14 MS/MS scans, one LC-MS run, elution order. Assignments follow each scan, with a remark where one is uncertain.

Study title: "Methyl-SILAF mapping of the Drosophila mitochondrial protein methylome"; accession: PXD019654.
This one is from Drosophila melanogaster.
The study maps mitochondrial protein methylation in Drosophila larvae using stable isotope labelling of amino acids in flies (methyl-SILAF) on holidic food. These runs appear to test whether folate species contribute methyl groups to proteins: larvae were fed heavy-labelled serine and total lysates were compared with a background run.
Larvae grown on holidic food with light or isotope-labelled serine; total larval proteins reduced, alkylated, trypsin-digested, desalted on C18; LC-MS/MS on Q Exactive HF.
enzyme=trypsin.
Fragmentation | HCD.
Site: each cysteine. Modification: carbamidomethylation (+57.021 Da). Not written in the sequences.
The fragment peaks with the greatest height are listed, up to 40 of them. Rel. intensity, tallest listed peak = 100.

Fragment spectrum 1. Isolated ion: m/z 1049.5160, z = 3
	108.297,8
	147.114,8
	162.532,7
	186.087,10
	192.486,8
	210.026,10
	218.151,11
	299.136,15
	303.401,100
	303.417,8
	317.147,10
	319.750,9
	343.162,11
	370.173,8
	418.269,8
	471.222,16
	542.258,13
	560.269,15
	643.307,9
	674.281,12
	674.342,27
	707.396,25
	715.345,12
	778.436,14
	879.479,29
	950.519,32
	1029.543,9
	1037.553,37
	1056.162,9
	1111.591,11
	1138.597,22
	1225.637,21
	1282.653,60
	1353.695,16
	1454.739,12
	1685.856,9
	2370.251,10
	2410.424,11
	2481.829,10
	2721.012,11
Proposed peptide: ASSAATATASSEKGQNASATAGSTSATASTTSLAK as its M+1 isotope
ID confidence: 85%
Modified residues: none; Elemental formula: C124H213N39O56
Peak labels:
mz,ion
147.114,y1
186.087,int GQ
218.151,y2
299.136,b4-H2O
317.147,b4
370.173,b5-H2O
418.269,y4
471.222,b6-H2O
542.258,b7-H2O
560.269,b7
643.307,b8-H2O
707.396,y7
778.436,y8
879.479,y9
950.519,y10
1037.553,y11
1138.597,y12
1225.637,y13
1282.653,y14
1353.695,y15
1454.739,y16

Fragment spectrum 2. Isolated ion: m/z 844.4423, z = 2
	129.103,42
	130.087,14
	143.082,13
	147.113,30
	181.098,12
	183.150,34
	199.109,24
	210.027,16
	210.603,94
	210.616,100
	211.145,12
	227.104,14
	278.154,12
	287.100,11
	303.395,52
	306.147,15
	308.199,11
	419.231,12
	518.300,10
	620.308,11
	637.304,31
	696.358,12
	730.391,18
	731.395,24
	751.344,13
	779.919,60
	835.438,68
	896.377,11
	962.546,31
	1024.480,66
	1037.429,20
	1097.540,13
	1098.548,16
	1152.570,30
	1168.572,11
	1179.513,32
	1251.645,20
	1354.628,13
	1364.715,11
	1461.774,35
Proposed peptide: EPPIVKPEEAVACVK with a sodium ion in place of a proton (+21.982 Da) (unlocalised)
ID confidence: 90%
Peak labels:
mz,ion
129.103,y1-H2O
130.087,y1-NH3
147.113,y1
183.150,int PI-CO
199.109,a2
211.145,int PI
227.104,b2
306.147,b3-H2O
308.199,int PPI
419.231,b4-H2O
518.300,b5-H2O
731.395,y13²⁺
779.919,y14²⁺
835.438,p-H2O²⁺
1024.480,y9
1152.570,y10
1251.645,y11
1364.715,y12
1461.774,y13

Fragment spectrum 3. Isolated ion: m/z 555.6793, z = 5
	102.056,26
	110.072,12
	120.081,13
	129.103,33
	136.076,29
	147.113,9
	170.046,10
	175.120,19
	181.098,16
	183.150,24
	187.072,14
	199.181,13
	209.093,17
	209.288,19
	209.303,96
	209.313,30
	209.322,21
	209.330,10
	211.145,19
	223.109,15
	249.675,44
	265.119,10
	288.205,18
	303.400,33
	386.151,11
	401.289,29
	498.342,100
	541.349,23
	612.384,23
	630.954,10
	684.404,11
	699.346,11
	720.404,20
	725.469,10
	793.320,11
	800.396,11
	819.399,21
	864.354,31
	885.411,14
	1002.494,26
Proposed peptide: SYHEEFAPPKKPM(+15.99)TDDVTGEPLIR as its M+1 isotope
ID confidence: 85%
Modified residues: oxidation on M13; Elemental formula: C123H189N31O40S
Peak labels:
mz,ion
102.056,E immonium
110.072,H immonium
120.081,F immonium
136.076,Y immonium
175.120,y1
223.109,a2
249.675,y4²⁺
288.205,y2
401.289,y3
498.342,y4
684.404,y6
793.320,b6
864.354,b7

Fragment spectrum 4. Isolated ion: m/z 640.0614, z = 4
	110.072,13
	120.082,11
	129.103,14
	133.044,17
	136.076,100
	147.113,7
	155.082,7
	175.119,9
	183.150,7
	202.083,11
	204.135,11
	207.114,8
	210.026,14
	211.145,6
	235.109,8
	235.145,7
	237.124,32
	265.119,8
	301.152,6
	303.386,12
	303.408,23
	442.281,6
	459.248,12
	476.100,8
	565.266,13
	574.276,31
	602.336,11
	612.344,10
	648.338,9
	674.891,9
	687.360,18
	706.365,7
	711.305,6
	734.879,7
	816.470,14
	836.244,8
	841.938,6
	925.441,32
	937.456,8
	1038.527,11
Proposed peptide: TYSNVYVCTGPLYLPHKEDDGK as its M+1 isotope
ID confidence: 90%
Modified residues: only the fixed ones; Elemental formula: C114H170N28O37S
Peak labels:
mz,ion
110.072,H immonium
129.103,y1-H2O
133.044,C(cam) immonium
136.076,Y immonium
147.113,y1
155.082,int GP
183.150,int PL-CO
202.083,int SN
204.135,y2
211.145,int PL
237.124,a2
265.119,b2
301.152,y3-H2O
565.266,b5
706.365,y12²⁺
711.305,b6-NH3
734.879,y13²⁺
925.441,y8
1038.527,y9

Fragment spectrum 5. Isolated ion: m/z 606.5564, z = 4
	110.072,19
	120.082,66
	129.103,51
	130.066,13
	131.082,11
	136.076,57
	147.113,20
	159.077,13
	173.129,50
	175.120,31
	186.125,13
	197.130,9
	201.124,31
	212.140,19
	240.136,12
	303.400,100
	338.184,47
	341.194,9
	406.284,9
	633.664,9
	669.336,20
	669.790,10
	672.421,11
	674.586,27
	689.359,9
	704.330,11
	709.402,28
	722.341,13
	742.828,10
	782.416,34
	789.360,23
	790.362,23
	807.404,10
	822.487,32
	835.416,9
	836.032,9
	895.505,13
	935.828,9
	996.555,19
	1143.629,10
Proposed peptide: FKESETLSAGNDFTIINVDGHK as its M+1 isotope
ID confidence: 90%
Modified residues: none; Elemental formula: C106H164N28O37
Peak labels:
mz,ion
110.072,H immonium
120.082,F immonium
129.103,y1-H2O
147.113,y1
341.194,y3
669.336,y6
704.330,b6-H2O
722.341,b6
782.416,y7
835.416,b7
895.505,y8
996.555,y9
1143.629,y10

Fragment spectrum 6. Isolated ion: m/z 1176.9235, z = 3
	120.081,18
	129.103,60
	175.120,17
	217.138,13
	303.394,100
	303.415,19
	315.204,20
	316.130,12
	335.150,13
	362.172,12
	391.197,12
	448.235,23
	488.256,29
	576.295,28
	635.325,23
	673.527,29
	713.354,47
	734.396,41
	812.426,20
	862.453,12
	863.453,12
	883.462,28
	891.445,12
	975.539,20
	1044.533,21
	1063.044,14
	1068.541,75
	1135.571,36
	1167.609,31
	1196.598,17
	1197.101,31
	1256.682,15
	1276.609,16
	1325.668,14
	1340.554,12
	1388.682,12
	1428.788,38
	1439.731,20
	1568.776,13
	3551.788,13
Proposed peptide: MLKDFVQLCPGDTVIQNGANSAVGQAVHQLCR as its M+2 isotope
ID confidence: 98%
Modified residues: only the fixed ones; Elemental formula: C149H244N46O47S3
Peak labels:
mz,ion
120.081,F immonium
175.120,y1
217.138,a2
335.150,y2
362.172,int DFV
391.197,int KDF
448.235,y3
488.256,b4
576.295,y4
635.325,b5
713.354,y5
734.396,b6
812.426,y6
862.453,b7
863.453,b7 iso1
883.462,y7
975.539,b8
1068.541,y9
1135.571,b9
1167.609,y10
1196.598,y23²⁺
1197.101,y23²⁺ iso1
1276.609,y24²⁺
1325.668,y12
1388.682,y26-NH3²⁺
1439.731,y13
1568.776,y29-H2O²⁺

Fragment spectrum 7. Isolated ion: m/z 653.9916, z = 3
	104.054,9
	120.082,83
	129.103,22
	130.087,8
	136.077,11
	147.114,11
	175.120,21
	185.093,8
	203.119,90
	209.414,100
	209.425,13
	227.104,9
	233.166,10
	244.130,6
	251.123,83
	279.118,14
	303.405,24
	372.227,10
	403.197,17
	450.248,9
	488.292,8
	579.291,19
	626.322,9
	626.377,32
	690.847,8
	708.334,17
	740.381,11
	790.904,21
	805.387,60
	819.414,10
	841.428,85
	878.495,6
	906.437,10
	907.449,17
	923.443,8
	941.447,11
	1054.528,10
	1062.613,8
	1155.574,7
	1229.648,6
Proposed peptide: FMTTVEPLLTPEEFQR plus a sodium ion in place of a proton (+21.982 Da), site not determined
ID confidence: 90%
Peak labels:
mz,ion
104.054,M immonium
120.082,F immonium
175.120,y1
227.104,int PE
251.123,a2
279.118,b2
403.197,y6²⁺
450.248,y3
579.291,y4
690.847,y11²⁺
708.334,y5
740.381,y12²⁺
790.904,y13²⁺
805.387,y6
841.428,y14²⁺
906.437,y7
923.443,b8-H2O
941.447,b8
1054.528,b9
1155.574,b10
1229.648,y10

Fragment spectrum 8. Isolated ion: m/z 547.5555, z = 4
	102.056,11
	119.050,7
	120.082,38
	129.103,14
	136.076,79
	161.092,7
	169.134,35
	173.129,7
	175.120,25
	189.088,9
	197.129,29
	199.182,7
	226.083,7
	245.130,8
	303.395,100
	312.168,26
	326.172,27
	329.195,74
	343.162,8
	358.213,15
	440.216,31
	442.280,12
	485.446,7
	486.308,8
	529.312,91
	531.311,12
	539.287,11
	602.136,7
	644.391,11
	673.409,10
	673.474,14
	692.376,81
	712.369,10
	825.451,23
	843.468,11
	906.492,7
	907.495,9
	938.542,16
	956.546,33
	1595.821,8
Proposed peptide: ELDKPFLLPVENVYSIPGR as its M+1 isotope
ID confidence: 90%
Modified residues: none; Elemental formula: C102H160N24O29
Peak labels:
mz,ion
102.056,a1
120.082,F immonium
136.076,Y immonium
169.134,int PV-CO
175.120,y1
197.129,int PV
245.130,int PF
312.168,y3-NH3
326.172,int PVE
329.195,y3
343.162,int VEN
358.213,int PFL
440.216,int PVEN
442.280,y4
486.308,int KPFL
529.312,y5
539.287,int PVENV
692.376,y6
712.369,b6-H2O
825.451,b7-H2O
843.468,b7
938.542,b8-H2O
956.546,b8

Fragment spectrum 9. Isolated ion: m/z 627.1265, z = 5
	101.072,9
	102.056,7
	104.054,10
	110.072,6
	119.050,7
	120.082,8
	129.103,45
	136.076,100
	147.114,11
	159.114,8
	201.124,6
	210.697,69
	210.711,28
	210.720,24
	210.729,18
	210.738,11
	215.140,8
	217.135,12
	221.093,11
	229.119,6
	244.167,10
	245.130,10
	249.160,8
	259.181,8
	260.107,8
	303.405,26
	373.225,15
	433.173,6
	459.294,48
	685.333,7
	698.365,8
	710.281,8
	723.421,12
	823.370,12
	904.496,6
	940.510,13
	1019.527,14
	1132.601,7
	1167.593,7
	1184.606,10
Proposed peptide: MQSYAELYGAPFKPAQTLLDMAKDPSKK as its M+3 isotope
ID confidence: 90%
Modified residues: none; Elemental formula: C141H222N34O42S2
Peak labels:
mz,ion
101.072,Q immonium
102.056,E immonium
104.054,M immonium
120.082,F immonium
129.103,y1-H2O
136.076,Y immonium
147.114,y1
260.107,b2
373.225,int PFK
459.294,y4
710.281,b6
823.370,b7
904.496,y8
1019.527,y9
1132.601,y10

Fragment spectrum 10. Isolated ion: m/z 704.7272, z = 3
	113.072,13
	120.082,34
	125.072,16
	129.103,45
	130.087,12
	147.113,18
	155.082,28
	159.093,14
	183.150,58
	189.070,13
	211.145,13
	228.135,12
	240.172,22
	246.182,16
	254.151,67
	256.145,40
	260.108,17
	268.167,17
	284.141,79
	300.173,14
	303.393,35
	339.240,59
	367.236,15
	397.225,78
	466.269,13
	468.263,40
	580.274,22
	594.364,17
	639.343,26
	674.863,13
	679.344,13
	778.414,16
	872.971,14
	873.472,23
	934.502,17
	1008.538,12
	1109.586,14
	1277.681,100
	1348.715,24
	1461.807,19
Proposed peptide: VGPLPWLAPATDDAIKGYVK as its M+1 isotope
ID confidence: 99%
Modified residues: none; Elemental formula: C100H155N23O27
Peak labels:
mz,ion
129.103,a2
130.087,y1-NH3
147.113,y1
159.093,W immonium
246.182,y2
254.151,b3
268.167,int GPL
339.240,a4
367.236,b4
397.225,int LPW
466.269,y4
468.263,int PWLA
594.364,y5
639.343,y12²⁺
674.863,y13²⁺
872.971,y16²⁺
873.472,y16²⁺ iso1
1008.538,y9
1109.586,y10
1277.681,y12
1348.715,y13
1461.807,y14

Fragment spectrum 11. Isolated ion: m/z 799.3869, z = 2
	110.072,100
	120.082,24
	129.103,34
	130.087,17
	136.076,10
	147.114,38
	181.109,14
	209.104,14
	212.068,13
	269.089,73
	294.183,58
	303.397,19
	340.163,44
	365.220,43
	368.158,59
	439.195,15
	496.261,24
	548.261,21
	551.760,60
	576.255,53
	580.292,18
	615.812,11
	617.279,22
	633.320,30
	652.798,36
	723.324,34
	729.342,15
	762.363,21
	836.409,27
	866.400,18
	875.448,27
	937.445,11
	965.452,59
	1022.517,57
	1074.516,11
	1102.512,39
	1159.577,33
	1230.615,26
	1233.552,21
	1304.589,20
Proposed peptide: N(-17.03)NGVAHFLEHMAFK
ID confidence: 35%
Competing matches: NN(-17.03)GVAHFLEHMAFK, 35%
Peak labels (first sequence):
mz,ion
110.072,H immonium
120.082,F immonium
129.103,y1-H2O
130.087,y1-NH3
147.114,y1
181.109,int AH-CO
209.104,int AH
212.068,b2
269.089,b3
294.183,y2
340.163,a4
365.220,y3
368.158,b4
439.195,b5
496.261,y4
548.261,a6
551.760,b10²⁺
576.255,b6
580.292,y9²⁺
615.812,y10²⁺
617.279,b11²⁺
633.320,y5
652.798,b12²⁺
723.324,b7
762.363,y6
836.409,b8
875.448,y7
965.452,b9
1022.517,y8
1074.516,a10
1102.512,b10
1159.577,y9
1230.615,y10
1233.552,b11
1304.589,b12

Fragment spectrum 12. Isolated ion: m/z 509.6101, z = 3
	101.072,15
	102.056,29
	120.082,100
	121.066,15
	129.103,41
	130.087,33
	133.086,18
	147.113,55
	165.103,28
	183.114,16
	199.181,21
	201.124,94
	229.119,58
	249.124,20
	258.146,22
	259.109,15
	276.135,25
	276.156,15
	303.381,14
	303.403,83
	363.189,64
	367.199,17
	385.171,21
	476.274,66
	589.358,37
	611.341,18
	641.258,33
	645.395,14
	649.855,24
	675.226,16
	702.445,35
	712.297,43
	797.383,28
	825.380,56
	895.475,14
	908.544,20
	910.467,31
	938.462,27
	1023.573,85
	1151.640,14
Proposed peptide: VEFQDALLLLSEK and a sodium ion in place of a proton (+21.982 Da), position not fixed by the fragments
ID confidence: 90%
Peak labels:
mz,ion
101.072,Q immonium
102.056,E immonium
120.082,F immonium
129.103,y1-H2O
130.087,y1-NH3
147.113,y1
201.124,a2
229.119,b2
258.146,y2-H2O
276.135,int FQ
276.156,y2
363.189,y3
476.274,y4
589.358,y5
641.258,b5
649.855,y11²⁺
702.445,y6
712.297,b6
797.383,a7
825.380,b7
910.467,a8
938.462,b8
1023.573,y9
1151.640,y10

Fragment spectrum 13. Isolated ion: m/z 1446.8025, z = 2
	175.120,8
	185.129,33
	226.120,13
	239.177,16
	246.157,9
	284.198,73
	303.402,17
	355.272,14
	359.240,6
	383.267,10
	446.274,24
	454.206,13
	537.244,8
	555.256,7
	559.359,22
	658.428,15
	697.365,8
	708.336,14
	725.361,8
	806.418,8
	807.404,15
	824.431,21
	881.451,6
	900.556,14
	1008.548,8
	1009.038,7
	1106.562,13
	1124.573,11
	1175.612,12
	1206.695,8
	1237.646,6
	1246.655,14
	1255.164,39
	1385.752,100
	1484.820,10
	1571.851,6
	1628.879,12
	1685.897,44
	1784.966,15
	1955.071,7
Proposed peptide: LAVVPQGGNTGLVGGSVPICDEIVLSLAR as its M+1 isotope
ID confidence: 99%
Modified residues: only the fixed ones; Elemental formula: C126H215N35O40S
Peak labels:
mz,ion
175.120,y1
185.129,b2
226.120,int PQ
246.157,y2
284.198,b3
355.272,a4
359.240,y3
383.267,b4
446.274,y4
454.206,int PQGGN
555.256,int PQGGNT
559.359,y5
658.428,y6
900.556,y8
1175.612,y10
1206.695,b13
1255.164,y25²⁺
1385.752,y12
1484.820,y13
1571.851,y14
1628.879,y15
1685.897,y16
1784.966,y17
1955.071,y19

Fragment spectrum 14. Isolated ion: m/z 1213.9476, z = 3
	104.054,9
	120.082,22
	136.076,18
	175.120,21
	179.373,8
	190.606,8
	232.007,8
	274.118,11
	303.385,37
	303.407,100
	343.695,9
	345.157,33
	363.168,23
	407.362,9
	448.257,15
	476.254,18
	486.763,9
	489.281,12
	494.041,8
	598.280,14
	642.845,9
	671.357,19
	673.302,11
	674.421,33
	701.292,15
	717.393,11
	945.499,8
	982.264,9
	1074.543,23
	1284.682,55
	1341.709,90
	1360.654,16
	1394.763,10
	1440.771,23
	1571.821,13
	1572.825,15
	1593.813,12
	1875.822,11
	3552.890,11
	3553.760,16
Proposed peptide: GFSAILAGDYDHLPEVAFYMVGPIEEVVEKADR as its M+2 isotope
ID confidence: 90%
Modified residues: none; Elemental formula: C166H249N39O51S
Peak labels:
mz,ion
104.054,M immonium
120.082,F immonium
136.076,Y immonium
175.120,y1
274.118,b3-H2O
345.157,b4-H2O
363.168,b4
448.257,a5
476.254,b5
489.281,y4
642.845,y11²⁺
671.357,y12²⁺
717.393,b8
945.499,y8
1074.543,y9
1284.682,y11
1341.709,y12
1360.654,b13
1440.771,y13
1571.821,y14
1572.825,y14 iso1